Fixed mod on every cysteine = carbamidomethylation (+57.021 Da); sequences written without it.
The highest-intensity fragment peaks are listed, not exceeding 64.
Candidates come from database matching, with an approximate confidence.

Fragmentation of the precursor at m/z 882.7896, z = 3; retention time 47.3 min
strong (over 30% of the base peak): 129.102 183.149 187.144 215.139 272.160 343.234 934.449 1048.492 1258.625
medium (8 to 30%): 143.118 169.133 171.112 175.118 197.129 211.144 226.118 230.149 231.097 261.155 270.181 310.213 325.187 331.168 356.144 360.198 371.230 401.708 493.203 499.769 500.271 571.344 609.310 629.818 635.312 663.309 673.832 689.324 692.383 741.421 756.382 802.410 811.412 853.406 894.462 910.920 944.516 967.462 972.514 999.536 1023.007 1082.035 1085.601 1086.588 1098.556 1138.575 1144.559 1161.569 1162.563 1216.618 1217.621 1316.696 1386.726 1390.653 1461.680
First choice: TIGVITKLDLMDEGTDARDVLENK (firm, 99%)
Modifications: none; Calculated mass: 2645.3582 Da; Mass error: -4.2 ppm; Explained intensity: 44%; Cleavages seen: 13 of 23; Residues whose order the peaks leave open: T1-I2, T6-K7, L10-M11, G14-D16, A17-D19, V20-E22, N23-K24
Peak assignments:
  129.102 y1-H2O
  187.144 a2
  197.129 b2-H2O
  215.139 b2
  261.155 y2
  270.181 int IGV
  272.160 b3
  343.234 a4
  371.230 b4
  609.310 y11(2+)
  673.832 y12(2+)
  811.412 y22(3+)
  853.406 y15(2+)
  910.920 y16(2+)
  944.516 y8
  967.462 y17(2+)
  1023.007 b19(2+)
  1082.035 y19(2+)
  1138.575 y20(2+)
  1216.618 y22(2+)
  1217.621 y11
  1461.680 y13

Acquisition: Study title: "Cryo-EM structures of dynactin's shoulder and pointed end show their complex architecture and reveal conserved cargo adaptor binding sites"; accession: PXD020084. The biological source of the sample is Homo sapiens. Recorded for this sample: run type: fraction series; material: purified dynactin complex from brain; treatment: BS3 crosslinking; dose: 1.5 mM BS3; time: 2 hours crosslinking at 4 °C; extract: peptide size exclusion crosslink enrichment; fraction: SEC fraction 10. Protease used: trypsin. Instrument | Orbitrap Fusion Lumos.